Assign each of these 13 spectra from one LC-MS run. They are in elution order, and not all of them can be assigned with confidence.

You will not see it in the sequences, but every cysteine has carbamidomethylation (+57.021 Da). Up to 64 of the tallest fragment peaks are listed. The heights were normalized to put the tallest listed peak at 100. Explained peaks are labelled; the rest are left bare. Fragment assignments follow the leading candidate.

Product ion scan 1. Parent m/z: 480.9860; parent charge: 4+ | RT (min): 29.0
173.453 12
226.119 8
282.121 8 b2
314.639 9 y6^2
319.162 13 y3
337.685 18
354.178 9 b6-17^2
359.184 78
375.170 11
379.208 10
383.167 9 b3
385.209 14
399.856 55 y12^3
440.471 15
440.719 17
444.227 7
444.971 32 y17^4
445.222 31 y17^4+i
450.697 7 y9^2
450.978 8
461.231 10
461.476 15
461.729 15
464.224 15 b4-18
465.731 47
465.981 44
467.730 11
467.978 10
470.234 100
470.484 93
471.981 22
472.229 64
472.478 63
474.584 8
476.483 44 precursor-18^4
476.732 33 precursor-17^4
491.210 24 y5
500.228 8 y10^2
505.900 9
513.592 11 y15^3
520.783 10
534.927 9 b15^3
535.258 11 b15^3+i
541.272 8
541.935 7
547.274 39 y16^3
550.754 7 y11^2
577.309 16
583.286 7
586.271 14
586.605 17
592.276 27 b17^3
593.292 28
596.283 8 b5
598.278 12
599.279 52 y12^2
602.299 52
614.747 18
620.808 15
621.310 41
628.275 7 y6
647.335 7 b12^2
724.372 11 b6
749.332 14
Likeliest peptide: (+43.01)-THTVNKPTVGSQHGDGDK
Posterior probability: 0.60

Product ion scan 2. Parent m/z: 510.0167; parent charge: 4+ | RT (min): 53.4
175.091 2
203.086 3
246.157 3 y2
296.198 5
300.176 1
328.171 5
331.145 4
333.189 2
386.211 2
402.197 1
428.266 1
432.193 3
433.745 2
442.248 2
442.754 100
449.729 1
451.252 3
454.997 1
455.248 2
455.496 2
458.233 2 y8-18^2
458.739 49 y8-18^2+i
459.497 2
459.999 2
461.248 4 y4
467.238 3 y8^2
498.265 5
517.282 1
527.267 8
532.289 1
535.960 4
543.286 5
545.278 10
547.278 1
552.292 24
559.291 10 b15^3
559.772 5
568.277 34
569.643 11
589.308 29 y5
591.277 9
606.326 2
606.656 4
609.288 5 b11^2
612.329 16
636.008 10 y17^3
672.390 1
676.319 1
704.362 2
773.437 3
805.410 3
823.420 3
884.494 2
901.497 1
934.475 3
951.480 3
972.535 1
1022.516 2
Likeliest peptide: EKTETLASLEDTKQTNAR as its M+2 isotope
Posterior probability: 0.45

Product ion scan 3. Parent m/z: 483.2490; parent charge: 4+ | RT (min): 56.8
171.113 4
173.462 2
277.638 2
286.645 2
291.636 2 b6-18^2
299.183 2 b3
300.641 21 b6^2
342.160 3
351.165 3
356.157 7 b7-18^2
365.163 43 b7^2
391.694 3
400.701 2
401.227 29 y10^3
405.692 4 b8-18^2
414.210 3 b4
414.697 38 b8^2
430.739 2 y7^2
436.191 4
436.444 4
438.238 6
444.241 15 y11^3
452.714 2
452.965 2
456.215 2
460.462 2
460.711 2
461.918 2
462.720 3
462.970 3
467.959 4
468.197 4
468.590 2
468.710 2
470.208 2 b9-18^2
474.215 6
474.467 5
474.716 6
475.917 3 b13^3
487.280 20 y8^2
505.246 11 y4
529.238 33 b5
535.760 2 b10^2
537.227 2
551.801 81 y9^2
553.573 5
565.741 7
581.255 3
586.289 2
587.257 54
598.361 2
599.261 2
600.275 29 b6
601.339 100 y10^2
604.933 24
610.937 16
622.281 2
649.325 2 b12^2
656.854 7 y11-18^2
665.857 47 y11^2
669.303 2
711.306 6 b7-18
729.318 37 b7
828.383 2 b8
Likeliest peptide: RAADDAEVEIQVKPTCK
Posterior probability: 0.99
PTMs: only the fixed ones
Formula: C80H136N24O29S
Explained intensity: 73%
Protein: Calsyntenin-3 (Clstn3, Q99JH7)
Protein positions: 227-243

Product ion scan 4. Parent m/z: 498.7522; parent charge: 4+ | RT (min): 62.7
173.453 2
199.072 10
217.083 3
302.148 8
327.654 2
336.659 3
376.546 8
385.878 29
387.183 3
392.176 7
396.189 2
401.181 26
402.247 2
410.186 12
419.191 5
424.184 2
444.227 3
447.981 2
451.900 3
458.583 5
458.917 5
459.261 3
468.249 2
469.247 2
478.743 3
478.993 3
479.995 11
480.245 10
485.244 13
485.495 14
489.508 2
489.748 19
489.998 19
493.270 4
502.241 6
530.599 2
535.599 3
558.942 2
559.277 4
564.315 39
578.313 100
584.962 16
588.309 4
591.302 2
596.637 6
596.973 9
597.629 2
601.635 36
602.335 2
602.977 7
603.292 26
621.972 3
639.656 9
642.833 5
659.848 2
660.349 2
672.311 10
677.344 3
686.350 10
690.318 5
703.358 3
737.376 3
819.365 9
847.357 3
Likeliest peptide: unassigned

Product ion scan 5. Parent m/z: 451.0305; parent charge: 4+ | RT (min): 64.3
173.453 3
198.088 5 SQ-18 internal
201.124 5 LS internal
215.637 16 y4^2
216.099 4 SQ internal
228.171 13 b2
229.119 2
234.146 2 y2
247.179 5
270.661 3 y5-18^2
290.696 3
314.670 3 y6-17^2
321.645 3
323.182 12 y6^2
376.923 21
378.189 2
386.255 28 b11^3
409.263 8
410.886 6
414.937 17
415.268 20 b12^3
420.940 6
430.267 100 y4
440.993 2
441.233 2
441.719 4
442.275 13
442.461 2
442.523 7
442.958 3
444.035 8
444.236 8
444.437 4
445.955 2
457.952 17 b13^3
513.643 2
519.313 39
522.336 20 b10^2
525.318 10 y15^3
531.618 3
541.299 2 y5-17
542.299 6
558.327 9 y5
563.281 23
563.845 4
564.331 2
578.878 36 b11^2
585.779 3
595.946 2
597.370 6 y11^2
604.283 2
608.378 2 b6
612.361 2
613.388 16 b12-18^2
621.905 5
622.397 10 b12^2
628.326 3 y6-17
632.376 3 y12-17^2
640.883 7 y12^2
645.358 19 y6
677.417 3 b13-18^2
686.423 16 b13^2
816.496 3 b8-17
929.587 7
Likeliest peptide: VKPPVSPKPILSQPVSK
Posterior probability: 0.99
PTMs: none
Formula: C84H145N21O22
Explained intensity: 63%
Protein: Caskin-1 (Caskin1, Q6P9K8)
Protein positions: 1224-1240

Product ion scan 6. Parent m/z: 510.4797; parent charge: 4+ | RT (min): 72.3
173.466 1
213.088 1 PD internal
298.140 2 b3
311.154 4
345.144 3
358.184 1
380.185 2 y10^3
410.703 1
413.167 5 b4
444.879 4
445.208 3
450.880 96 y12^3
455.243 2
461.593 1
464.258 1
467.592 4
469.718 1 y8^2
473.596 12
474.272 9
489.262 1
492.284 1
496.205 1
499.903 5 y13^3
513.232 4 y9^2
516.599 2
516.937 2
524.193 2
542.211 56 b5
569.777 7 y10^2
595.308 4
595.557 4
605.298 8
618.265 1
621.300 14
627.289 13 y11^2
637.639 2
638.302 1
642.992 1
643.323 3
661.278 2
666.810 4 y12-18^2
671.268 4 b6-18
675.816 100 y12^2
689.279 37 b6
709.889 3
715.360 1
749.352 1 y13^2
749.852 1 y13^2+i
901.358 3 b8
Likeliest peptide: PAEDEFPDLSSHNNHMAK
Posterior probability: 0.90
PTMs: none
Formula: C86H127N25O31S
Explained intensity: 77%
Protein: Creatine kinase B-type (Ckb, Q04447)
Protein positions: 15-32

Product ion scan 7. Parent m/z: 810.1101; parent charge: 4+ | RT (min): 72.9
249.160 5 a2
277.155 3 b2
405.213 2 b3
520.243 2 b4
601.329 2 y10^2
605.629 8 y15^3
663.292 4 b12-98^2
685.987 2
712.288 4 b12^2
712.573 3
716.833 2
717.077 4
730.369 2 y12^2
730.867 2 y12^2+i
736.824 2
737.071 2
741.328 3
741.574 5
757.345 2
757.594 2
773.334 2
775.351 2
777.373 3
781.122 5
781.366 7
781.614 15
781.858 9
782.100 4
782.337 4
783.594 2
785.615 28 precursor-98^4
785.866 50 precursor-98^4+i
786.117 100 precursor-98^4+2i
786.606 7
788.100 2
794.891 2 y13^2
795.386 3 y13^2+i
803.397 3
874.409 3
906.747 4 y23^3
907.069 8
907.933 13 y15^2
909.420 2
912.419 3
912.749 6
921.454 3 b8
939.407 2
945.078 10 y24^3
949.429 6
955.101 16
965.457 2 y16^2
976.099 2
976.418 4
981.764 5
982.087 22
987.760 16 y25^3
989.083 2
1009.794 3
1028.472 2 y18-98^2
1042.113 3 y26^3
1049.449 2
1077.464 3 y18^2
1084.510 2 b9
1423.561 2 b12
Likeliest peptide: LYQDTRGSYGS(+79.97)DPEEEEYRQQLAAHSK
Posterior probability: 0.85
PTMs: phosphorylation on S11
Formula: C134H202N39O53P
Explained intensity: 61%
Protein: Tight junction protein 2 (Tjp2, Q9Z0U1)
Protein positions: 1126-1152

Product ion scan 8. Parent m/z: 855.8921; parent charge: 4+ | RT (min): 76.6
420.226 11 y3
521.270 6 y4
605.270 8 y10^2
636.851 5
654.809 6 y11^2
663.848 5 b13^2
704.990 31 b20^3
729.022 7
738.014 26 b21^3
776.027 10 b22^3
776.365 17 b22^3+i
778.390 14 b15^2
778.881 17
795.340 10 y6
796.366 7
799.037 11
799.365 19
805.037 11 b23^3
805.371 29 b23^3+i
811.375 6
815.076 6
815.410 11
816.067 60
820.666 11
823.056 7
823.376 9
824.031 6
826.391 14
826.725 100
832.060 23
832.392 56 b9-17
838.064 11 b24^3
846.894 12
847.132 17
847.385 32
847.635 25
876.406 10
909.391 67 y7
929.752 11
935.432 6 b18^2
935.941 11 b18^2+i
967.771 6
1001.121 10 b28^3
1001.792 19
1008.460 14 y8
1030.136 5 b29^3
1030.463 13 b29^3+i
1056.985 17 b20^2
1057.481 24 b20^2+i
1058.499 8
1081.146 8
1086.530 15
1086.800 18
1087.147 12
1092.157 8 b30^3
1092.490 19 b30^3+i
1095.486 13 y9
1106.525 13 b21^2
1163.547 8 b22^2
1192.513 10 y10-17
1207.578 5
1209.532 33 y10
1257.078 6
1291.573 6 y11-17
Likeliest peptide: AGQPLHASSHQLVDNPGCNEVNSVNCNTSWK
Posterior probability: 0.90
PTMs: only the fixed ones
Formula: C141H218N46O50S2
Explained intensity: 50%
Protein: Inositol 1,4,5-trisphosphate-gated calcium channel ITPR1 (Itpr1, P11881)
Protein positions: 189-219

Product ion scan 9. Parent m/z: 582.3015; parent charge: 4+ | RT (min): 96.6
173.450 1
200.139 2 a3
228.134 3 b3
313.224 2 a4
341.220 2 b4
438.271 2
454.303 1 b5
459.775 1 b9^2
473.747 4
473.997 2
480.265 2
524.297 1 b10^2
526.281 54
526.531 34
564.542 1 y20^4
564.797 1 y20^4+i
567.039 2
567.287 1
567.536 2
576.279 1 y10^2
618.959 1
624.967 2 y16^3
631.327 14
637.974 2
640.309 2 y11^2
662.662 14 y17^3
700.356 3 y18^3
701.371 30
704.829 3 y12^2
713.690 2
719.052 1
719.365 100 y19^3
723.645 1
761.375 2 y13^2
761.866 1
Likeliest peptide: AVGLIS(+27.99)HVLEQNQEGDAAYRK
Posterior probability: 0.40

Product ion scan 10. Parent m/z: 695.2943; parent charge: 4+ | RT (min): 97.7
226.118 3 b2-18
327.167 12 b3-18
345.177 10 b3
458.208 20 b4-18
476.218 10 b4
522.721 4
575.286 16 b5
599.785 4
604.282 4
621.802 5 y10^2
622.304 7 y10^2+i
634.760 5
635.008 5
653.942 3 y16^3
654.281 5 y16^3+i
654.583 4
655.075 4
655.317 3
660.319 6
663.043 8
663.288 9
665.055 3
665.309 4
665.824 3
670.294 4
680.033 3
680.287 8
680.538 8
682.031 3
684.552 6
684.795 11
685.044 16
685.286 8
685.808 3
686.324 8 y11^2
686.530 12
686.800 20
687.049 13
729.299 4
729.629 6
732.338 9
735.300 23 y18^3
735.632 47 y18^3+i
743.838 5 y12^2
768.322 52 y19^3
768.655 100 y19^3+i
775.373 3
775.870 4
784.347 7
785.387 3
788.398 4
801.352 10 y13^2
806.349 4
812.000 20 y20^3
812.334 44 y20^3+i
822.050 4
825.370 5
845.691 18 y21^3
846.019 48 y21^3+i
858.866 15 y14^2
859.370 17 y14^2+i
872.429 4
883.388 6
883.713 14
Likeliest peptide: (+43.01)-SLTMVEDNEDDDEDGEELLHHHR
Posterior probability: 0.85
PTMs: carbamylation on the N-terminus
Formula: C111H168N34O48S
Explained intensity: 66%

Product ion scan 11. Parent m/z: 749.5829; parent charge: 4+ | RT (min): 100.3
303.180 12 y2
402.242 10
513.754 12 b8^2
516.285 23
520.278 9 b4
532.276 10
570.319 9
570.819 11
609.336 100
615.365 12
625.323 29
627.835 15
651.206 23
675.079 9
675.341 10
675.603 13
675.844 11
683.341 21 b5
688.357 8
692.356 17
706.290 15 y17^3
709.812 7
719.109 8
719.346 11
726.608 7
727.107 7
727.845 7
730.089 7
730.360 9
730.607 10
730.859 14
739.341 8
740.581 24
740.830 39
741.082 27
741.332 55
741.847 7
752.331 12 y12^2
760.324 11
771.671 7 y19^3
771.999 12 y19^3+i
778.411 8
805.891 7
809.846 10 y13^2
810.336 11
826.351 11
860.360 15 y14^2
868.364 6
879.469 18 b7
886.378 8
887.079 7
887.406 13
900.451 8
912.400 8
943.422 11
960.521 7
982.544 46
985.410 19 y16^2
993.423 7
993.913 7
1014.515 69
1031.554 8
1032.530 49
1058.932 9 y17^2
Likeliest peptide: YKVEYPVM(+15.99)YSTDPEN(+0.98)GHMFNCIQR
Posterior probability: 0.70
Next best: YKVEYPVM(+15.99)YSTDPENGHMFN(+0.98)CIQR (confidence 0.10)
The site of the modification is ambiguous.

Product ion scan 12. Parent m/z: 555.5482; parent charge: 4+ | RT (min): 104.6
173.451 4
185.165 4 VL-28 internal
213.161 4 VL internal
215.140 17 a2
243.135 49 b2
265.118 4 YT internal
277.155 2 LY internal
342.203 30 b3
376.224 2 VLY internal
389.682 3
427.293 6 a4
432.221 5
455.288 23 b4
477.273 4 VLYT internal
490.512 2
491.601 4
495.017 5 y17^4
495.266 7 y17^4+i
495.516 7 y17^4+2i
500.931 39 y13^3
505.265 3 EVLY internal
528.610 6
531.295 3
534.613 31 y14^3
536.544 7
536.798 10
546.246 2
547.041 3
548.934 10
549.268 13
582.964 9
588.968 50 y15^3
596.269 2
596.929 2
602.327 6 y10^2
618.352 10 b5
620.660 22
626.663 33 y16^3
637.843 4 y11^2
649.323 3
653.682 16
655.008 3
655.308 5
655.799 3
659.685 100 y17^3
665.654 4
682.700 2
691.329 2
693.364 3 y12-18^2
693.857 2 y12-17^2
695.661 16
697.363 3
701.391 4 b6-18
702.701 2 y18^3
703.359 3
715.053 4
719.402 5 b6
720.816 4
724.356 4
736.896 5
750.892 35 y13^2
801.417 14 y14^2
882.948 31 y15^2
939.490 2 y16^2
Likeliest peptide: IEVLYTPT(+27.99)AMIRPEPAHPR
Posterior probability: 0.85
PTMs: formylation on T8
Formula: C100H159N27O28S
Explained intensity: 75%
Protein: Cell adhesion molecule 3 (Cadm3, Q99N28)
Protein positions: 225-243

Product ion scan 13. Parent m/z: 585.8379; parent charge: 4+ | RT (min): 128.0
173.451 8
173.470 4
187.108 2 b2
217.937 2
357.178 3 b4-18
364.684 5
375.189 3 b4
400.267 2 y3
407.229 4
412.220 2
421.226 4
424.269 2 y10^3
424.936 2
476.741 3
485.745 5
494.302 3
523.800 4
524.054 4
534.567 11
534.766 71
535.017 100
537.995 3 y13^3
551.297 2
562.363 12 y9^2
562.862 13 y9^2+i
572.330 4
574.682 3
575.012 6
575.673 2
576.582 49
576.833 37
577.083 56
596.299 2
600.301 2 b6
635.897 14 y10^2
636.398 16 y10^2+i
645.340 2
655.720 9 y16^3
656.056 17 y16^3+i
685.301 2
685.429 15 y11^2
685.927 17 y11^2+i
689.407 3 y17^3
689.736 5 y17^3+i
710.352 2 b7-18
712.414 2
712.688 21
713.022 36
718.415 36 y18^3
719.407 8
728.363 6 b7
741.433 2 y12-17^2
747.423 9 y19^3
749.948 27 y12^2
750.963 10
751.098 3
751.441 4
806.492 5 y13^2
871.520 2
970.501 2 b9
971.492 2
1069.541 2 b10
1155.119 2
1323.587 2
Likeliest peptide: VSSTPQQIEVFPPFRLIPRK as its M+1 isotope
Posterior probability: 0.99
PTMs: none
Formula: C109H175N29O28
Explained intensity: 32%
Protein: Nuclear pore membrane glycoprotein 210 (Nup210, Q9QY81)
Protein positions: 1068-1087

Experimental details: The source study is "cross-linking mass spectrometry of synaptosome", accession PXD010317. Species of origin: Mus musculus. Protease: trypsin. Acquisition: CID on LTQ Orbitrap Elite.